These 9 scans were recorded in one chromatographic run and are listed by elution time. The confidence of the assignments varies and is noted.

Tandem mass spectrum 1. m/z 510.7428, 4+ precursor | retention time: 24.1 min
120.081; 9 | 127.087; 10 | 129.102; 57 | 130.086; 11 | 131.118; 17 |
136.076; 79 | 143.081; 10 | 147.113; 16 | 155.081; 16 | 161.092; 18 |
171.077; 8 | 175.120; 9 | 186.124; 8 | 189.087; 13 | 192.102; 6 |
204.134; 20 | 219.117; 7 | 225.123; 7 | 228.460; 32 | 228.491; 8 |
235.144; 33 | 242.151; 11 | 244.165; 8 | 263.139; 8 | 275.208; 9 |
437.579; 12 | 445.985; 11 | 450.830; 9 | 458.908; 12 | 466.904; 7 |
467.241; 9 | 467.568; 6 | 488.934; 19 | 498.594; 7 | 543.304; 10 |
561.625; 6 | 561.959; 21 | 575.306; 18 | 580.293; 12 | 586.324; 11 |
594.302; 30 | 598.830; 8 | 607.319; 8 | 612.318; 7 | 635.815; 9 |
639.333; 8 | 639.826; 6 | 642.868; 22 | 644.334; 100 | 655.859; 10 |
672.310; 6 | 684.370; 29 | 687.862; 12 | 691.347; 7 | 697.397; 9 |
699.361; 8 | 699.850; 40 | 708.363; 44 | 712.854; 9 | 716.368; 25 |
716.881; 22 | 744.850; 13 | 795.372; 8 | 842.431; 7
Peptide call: VYTSTSDVM[Oxidation]THENFHKK, 0.90
Precursor mass error: +0.1 ppm
Matched intensity: 24%
Observed mass: 2038.942 Da
Matched peaks:
ion	m/z
y1	147.113
y2	275.208
y12++	744.850
y13++	795.372
b2	263.139
y1-H2O	129.102
y1-NH3	130.086
y12-CH4SO++	712.854
a2	235.144
immonium F	120.081
immonium Y	136.076

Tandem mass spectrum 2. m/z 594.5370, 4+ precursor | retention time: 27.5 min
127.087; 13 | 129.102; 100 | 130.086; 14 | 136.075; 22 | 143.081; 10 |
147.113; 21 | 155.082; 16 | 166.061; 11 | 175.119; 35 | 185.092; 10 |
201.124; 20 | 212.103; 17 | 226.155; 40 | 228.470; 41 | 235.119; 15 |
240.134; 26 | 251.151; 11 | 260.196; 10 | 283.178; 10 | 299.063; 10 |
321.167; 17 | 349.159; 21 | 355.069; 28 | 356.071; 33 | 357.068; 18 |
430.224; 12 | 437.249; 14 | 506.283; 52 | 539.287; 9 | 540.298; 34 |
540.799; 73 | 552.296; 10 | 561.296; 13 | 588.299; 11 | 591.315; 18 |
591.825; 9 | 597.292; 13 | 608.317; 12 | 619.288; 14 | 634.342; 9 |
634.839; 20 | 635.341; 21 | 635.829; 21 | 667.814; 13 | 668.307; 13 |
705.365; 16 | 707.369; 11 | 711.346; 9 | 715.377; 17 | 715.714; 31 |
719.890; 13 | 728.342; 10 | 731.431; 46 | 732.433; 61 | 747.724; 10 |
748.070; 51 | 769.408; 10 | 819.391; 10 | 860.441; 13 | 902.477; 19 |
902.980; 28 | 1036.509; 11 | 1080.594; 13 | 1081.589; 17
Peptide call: VEKPSPSTTNPHM[Oxidation]NQSSNYLK, 0.60; alternatively another sequence or form, 0.40
Observed mass: 2374.119 Da
Matched peaks:
ion	m/z
y1	147.113
y2	260.196
y10++	619.288
y11++	667.814
y1-H2O	129.102
y1-NH3	130.086
y9-CH4SO	1036.509
b7-H2O	707.369
a2	201.124
immonium Y	136.075

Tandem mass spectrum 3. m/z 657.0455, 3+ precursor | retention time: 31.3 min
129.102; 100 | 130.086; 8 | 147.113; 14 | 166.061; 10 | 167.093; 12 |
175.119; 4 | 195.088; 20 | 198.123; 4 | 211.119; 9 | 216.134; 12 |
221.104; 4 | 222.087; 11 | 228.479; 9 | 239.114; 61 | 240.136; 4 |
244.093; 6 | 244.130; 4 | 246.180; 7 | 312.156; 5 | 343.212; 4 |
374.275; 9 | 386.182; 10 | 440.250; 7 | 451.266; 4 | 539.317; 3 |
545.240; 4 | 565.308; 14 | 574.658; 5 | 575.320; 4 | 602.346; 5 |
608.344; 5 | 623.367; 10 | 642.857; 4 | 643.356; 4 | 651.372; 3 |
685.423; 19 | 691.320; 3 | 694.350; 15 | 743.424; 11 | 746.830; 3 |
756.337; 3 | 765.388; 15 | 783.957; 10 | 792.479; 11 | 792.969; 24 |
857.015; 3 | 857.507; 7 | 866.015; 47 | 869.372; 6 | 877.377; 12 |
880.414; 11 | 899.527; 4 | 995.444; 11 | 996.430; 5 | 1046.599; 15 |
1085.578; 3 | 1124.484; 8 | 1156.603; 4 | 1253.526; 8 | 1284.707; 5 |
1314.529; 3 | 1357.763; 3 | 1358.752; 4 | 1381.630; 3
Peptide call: THFTVRLTEAKPVDKVK, 0.99
Precursor mass error: -0.5 ppm
Matched intensity: 55%
Observed mass: 1968.115 Da
Matched peaks:
ion	m/z
y1	147.113
y2	246.180
y3	374.275
y6	685.423
y6++	343.212
y14++	792.479
y15++	866.015
y16+++	623.367
b2	239.114
b3	386.182
b9	1085.578
b10	1156.603
b11	1284.707
b11++	642.857
y1-H2O	129.102
y1-NH3	130.086
y14-NH3++	783.957
y15-H2O++	857.015
y15-NH3++	857.507
b2-H2O	221.104
a2	211.119
p-NH3+++	651.372
internal PVD	312.156
internal KPVD	440.250
internal PVDKV	539.317
b11++ isotope	643.356

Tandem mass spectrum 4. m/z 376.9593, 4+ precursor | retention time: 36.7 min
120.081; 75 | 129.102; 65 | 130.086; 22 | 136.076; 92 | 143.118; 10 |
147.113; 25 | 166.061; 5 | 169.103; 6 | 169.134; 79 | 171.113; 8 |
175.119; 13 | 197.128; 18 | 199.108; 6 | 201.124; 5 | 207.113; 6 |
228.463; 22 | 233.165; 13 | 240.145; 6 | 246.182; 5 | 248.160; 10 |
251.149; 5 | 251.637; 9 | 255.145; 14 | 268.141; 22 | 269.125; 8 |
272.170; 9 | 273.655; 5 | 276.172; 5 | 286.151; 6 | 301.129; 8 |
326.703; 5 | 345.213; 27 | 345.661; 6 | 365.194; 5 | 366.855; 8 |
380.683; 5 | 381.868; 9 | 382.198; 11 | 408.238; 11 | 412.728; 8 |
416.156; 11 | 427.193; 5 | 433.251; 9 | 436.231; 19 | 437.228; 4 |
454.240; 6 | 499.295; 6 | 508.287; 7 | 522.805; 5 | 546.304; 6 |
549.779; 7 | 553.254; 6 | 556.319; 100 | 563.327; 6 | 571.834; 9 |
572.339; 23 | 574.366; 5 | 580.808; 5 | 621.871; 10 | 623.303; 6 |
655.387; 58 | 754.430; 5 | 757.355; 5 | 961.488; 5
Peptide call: KFKDIIHYDPTK, 0.99
Precursor mass error: -0.3 ppm
Matched intensity: 37%
Observed mass: 1503.808 Da
Matched peaks:
ion	m/z
y1	147.113
y2	248.160
y3	345.213
y5	623.303
y6++	380.683
y7++	437.228
b2	276.172
b9++	580.808
y1-H2O	129.102
y1-NH3	130.086
b4-NH3++	251.637
b7-NH3++	433.251
internal HYD	416.156
immonium F	120.081
immonium Y	136.076

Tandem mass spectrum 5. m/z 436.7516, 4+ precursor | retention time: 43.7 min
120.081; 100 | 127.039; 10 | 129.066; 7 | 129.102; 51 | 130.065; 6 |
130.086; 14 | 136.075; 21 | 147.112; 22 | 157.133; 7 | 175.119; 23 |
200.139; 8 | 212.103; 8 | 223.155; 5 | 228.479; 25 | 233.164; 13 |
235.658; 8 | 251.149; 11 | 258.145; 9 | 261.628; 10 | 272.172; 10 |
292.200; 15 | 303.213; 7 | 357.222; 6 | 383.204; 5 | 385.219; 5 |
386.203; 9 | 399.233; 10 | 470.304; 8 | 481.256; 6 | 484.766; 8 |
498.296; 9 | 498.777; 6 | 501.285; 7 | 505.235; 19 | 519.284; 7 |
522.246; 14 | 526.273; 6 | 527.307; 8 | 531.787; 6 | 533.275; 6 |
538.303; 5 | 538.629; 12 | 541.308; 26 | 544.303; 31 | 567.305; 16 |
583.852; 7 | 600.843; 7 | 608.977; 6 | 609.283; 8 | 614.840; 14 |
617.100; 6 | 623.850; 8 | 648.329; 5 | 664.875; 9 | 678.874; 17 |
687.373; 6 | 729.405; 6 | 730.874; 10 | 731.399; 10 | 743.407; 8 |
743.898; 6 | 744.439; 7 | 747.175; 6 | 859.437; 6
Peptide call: LERVLAERNLFQQK, 0.99
Precursor mass error: -1.1 ppm
Matched intensity: 46%
Observed mass: 1742.977 Da
Matched peaks:
ion	m/z
y1	147.112
y8++	531.787
y9++	567.305
y10++	623.850
y12+++	501.285
y13+++	544.303
b3	399.233
b4	498.296
b9++	541.308
y1-H2O	129.102
y1-NH3	130.086
y2-NH3	258.145
y3-H2O	385.219
y3-NH3	386.203
y4-NH3	533.275
y10-H2O++	614.840
y11-NH3++	664.875
a4	470.304
immonium F	120.081

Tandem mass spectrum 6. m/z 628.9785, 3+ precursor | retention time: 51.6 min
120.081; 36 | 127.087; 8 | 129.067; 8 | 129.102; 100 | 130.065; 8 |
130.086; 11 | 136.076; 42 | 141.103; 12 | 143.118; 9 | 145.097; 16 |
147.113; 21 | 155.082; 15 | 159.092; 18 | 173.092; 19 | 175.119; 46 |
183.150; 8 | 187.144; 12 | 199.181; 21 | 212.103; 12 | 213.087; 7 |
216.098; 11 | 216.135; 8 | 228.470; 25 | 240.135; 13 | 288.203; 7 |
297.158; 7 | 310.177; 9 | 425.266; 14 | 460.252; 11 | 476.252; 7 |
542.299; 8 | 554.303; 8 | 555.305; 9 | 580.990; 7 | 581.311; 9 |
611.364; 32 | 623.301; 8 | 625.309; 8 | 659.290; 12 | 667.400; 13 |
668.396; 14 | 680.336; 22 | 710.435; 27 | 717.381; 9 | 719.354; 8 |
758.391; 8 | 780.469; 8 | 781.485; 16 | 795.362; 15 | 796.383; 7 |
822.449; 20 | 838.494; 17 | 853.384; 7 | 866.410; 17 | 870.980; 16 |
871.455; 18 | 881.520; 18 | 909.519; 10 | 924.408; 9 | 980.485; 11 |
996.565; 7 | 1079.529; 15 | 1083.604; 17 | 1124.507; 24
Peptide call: ATLAEKFPDATDSEVYK, 0.90
Precursor mass error: -0.8 ppm
Matched intensity: 31%
Observed mass: 1883.914 Da
Matched peaks:
ion	m/z
y1	147.113
y2	310.177
y10	1124.507
b2	173.092
y1-H2O	129.102
y1-NH3	130.086
b2-H2O	155.082
a2	145.097
p-NH3+++	623.301
internal AEKF	476.252
immonium F	120.081
immonium Y	136.076

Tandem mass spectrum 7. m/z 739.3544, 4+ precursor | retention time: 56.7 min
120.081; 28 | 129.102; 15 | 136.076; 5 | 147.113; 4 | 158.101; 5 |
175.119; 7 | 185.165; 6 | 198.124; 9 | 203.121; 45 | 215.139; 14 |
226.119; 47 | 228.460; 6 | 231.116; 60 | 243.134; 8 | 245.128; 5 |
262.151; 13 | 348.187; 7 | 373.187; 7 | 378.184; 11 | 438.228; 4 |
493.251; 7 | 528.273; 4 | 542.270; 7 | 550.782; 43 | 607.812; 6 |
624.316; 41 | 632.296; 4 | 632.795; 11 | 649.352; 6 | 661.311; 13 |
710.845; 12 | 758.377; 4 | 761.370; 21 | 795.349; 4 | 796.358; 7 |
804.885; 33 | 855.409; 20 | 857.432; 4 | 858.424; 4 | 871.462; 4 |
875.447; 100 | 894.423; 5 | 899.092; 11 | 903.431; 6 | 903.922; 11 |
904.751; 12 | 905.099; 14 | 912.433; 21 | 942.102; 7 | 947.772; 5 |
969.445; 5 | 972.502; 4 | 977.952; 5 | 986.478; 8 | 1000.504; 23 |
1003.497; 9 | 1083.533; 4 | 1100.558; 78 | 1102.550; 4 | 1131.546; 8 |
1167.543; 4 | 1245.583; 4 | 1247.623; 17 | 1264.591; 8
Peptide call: LENARLSSEMNTSTVNSAREELMESR, 0.90
Precursor mass error: +0.5 ppm
Matched intensity: 26%
Observed mass: 2953.388 Da
Matched peaks:
ion	m/z
y1	175.119
y2	262.151
y11++	661.311
y12++	710.845
y13++	761.370
y14++	804.885
y15++	855.409
y16++	912.433
y17++	977.952
y25+++	947.772
b2	243.134
b8	871.462
b9	1000.504
b10	1131.546
b11	1245.583
y3-H2O	373.187
y16-H2O++	903.431
y16-NH3++	903.922
y17-NH3++	969.445
a2	215.139
internal REEL	528.273
Probable second peptide in the scan: MVFPQPESTLSNK (2+, m/z 739.37): y1 147.113, b2 231.116, y3 348.187, b3 378.184, y6 649.352, y8 875.447, y10 1100.558, y11 1247.623

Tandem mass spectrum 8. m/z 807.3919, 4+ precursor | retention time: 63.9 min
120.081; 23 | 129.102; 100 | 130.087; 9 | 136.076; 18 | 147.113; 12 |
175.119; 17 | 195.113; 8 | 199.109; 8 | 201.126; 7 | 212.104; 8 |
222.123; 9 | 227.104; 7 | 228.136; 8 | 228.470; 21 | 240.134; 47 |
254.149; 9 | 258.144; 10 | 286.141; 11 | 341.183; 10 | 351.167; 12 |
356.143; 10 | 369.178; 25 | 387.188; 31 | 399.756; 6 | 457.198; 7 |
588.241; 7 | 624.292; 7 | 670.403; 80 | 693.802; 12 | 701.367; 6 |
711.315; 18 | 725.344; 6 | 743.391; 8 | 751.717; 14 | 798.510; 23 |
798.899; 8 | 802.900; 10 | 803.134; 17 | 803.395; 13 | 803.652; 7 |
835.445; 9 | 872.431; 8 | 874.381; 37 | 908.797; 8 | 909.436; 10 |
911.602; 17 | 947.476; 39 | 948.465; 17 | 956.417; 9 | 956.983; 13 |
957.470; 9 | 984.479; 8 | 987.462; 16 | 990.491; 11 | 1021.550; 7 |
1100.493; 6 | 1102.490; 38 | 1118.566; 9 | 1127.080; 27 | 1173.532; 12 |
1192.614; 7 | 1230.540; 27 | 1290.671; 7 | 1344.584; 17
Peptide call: EKEPEETMPDKNEEEEEELLKPVWIR, 0.90
Precursor mass error: -0.1 ppm
Matched intensity: 43%
Observed mass: 3225.538 Da
Matched peaks:
ion	m/z
y1	175.119
y5	670.403
y6	798.510
y6++	399.756
y13++	835.445
y15++	956.983
y18++	1127.080
y18+++	751.717
y19++	1192.614
y23+++	947.476
y24+++	990.491
b2	258.144
b3	387.188
y15-NH3++	948.465
y18-NH3++	1118.566
b2-H2O	240.134
b3-H2O	369.178
b8-H2O	956.417
p-H2O++++	802.900
p-NH3++++	803.134
internal EP-CO	199.109
internal EP	227.104
internal PDK	341.183
Probable second peptide in the scan: ASLNGADIYSGCCTLK (2+, m/z 808.38): y1 147.113, y7 711.315, y8 874.381, y9 987.462, y10 1102.490, y11 1173.532

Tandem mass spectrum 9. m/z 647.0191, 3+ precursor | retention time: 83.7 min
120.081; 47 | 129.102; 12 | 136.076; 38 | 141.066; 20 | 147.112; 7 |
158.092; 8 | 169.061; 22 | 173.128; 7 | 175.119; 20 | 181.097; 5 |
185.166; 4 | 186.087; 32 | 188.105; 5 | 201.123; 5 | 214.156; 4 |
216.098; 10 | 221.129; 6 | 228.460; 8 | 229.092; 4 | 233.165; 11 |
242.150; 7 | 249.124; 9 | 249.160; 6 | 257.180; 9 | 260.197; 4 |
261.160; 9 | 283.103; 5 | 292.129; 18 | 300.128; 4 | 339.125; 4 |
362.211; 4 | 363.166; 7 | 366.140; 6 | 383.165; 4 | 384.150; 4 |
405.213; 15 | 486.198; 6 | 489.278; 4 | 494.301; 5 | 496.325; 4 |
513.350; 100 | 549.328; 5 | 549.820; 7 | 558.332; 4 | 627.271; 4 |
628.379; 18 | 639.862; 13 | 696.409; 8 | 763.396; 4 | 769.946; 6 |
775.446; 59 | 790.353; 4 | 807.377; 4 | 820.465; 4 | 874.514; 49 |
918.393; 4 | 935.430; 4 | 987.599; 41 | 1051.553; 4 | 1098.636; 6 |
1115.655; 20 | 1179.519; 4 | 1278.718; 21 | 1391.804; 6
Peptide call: ANNTFLYQLVFDPIKR, 0.99
Precursor mass error: -0.4 ppm
Matched intensity: 84%
Observed mass: 1938.035 Da
Matched peaks:
ion	m/z
y1	175.119
y4	513.350
y4++	257.180
y5	628.379
y6	775.446
y7	874.514
y8	987.599
y8++	494.301
y9	1115.655
y9++	558.332
y10	1278.718
y10++	639.862
y11	1391.804
y11++	696.409
y12++	769.946
y13++	820.465
b2	186.087
b3	300.128
y4-NH3	496.325
y9-NH3	1098.636
y9-H2O++	549.328
y9-NH3++	549.820
b2-NH3	169.061
b3-NH3	283.103
b4-H2O	383.165
b4-NH3	384.150
b8-NH3	935.430
a2	158.092
internal NT-CO	188.105
internal QL-CO	214.156
internal NT	216.098
internal TF-CO	221.129
internal NN	229.092
internal FL-CO	233.165
internal QL	242.150
internal TF	249.124
internal FL	261.160
internal YQ	292.129
internal NTF	363.166
internal LYQ	405.213
immonium F	120.081
immonium Y	136.076

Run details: The specimen is from Homo sapiens. The sample: strain: HEK-293T; material: nuclear extract; extract: mNeonGreen-Trap immunoprecipitation. Peptides were produced with trypsin as the protease. Spectra from Orbitrap Exploris 480, fragmentation method HCD.